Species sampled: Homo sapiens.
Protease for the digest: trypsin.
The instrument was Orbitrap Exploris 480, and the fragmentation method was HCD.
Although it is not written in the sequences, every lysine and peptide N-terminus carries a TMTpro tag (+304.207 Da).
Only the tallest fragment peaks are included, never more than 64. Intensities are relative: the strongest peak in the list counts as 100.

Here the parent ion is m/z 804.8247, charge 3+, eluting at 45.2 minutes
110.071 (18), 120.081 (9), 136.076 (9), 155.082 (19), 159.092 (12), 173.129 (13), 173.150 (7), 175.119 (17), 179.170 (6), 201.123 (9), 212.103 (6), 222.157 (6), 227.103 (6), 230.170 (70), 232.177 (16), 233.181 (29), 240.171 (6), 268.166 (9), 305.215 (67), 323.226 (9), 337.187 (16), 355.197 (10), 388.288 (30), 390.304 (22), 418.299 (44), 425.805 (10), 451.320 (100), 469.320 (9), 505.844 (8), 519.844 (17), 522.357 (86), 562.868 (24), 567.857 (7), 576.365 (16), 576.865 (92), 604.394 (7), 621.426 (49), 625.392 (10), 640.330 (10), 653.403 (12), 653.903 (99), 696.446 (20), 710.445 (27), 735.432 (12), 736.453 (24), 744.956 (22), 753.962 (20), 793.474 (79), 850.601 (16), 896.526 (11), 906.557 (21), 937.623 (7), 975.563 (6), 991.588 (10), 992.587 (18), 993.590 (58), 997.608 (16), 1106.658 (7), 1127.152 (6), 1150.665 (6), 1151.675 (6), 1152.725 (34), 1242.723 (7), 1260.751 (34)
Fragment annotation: 155.082 = int. PG; 173.129 = int. IS-CO; 201.123 = int. IS; 212.103 = int. NP; 268.166 = int. PGI; 305.215 = whole tag; 355.197 = int. PGIS; 390.304 = a1; 418.299 = b1; 425.805 = b2++; 451.320 = y1; 469.320 = b3++; 519.844 = b4++; 522.357 = y2; 567.857 = b5-H2O++; 576.865 = b5++; 604.394 = y3-NH3; 621.426 = y3; 625.392 = b6++; 653.903 = b7++; 710.445 = b8++; 735.432 = int. KSTN; 736.453 = y4; 744.956 = b9-H2O++; 753.962 = b9++; 793.474 = y5; 850.601 = b2; 896.526 = b12++; 906.557 = y6; 993.590 = y7; 1152.725 = b5; 1260.751 = y10
Best hit: IKSTNPGISIGDVAK
P(correct): 0.99
Close rivals: -
Chemical formula: C89[13C]21H189N21[15N]6O31; Calculated monoisotopic mass: 2411.4569 Da; Matched intensity: 70%; Neutral mass: 2411.452 Da; Order not shown by the fragments: none